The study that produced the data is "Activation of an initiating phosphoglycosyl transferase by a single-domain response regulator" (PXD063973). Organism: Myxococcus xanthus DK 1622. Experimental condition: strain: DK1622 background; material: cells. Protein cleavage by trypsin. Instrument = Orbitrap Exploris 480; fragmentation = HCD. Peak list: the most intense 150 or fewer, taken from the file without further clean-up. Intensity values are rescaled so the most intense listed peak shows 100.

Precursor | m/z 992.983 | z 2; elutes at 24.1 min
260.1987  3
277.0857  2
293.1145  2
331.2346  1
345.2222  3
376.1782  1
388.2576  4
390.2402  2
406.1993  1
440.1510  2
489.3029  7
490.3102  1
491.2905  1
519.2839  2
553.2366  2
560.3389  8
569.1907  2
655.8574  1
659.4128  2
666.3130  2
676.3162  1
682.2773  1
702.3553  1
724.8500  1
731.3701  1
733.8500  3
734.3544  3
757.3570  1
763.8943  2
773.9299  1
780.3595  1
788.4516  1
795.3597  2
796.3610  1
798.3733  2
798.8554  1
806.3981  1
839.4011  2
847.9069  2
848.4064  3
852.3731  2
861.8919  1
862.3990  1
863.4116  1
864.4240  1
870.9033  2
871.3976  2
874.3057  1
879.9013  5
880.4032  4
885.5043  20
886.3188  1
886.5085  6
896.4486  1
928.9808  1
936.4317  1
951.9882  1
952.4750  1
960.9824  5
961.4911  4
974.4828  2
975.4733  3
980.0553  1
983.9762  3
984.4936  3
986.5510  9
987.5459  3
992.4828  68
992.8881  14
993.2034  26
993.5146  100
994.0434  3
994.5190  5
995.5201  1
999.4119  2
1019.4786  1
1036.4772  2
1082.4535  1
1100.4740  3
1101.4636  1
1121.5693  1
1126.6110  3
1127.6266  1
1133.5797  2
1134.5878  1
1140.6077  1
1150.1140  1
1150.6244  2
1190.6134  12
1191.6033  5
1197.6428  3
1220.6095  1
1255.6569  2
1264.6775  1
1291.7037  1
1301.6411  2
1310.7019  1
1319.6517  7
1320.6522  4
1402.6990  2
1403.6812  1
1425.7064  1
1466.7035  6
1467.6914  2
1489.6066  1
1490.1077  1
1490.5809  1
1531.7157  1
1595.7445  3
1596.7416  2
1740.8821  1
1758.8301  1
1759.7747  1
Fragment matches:
* 260.20 = y(2)+ +LK
* 331.23 = y(3)+ +A
* 388.26 = y(4)+ +G
* 489.30 = y(5)+ +T
* 560.34 = y(6)+ +A
* 659.41 = y(7)+ +V
* 788.45 = y(8)+ +E
* 885.50 = y(9)+ +P
* 986.55 = y(10)+ +T
* 1133.58 = y(11)+ +M[Oxidation]
* 1190.61 = y(12)+ +G
* 1319.65 = y(13)+ +E
* 1466.70 = y(14)+ +M[Oxidation]
* 733.85 = y(14)++
* 1595.74 = y(15)+ +E
* 798.37 = y(15)++
* 1758.83 = y(16)+ +Y
* 879.90 = y(16)++
* 936.43 = y(17)++ +L
* 390.24 = b(3)+ +ILY
* 519.28 = b(4)+ +E
* 666.31 = b(5)+ +M[Oxidation]
* 795.36 = b(6)+ +E
* 852.37 = b(7)+ +G
* 999.41 = b(8)+ +M[Oxidation]
* 1100.47 = b(9)+ +T
* 1126.61 = y(12)-CH4SO+
* 1255.66 = y(13)-CH4SO+
* 1301.64 = y(13)-H2O+
* 1402.70 = y(14)-CH4SO+
* 724.85 = y(14)-H2O++
* 847.91 = y(16)-CH4SO++
* 870.90 = y(16)-H2O++
* 1082.45 = b(9)-H2O+
* 491.29 = a(4)+
* 960.98 = prec-CH4SO++
* 983.98 = prec-H2O++
* 277.09 = EM[Oxidation] internal
* 293.11 = YE internal
* 406.20 = LYE internal
* 440.15 = YEM[Oxidation] internal
* 553.24 = LYEM[Oxidation] internal
* 569.19 = YEM[Oxidation]E internal
* 490.31 = y(5)+ M+1
* 734.35 = y(14)++ M+1
* 796.36 = b(6)+ M+1
* 848.41 = y(16)-CH4SO++ M+1
* 871.40 = y(16)-H2O++ M+1
* 880.40 = y(16)++ M+1
* 886.51 = y(9)+ M+1
* 961.49 = prec-CH4SO++ M+1
* 987.55 = y(10)+ M+1
* 1134.59 = y(11)+ M+1
* 1320.65 = y(13)+ M+1
* 1596.74 = y(15)+ M+1
Best hit: ILYEM[Oxidation]EGM[Oxidation]TPEVATGALK (0.99)
Mods: oxidation on M5 and oxidation on M8
Chemical formula: C86H141N19O30S2
Explained intensity: 39%
Bond coverage: 16 of 17
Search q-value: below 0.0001
Protein match: Large ribosomal subunit protein uL16 (rplP, Q1D768)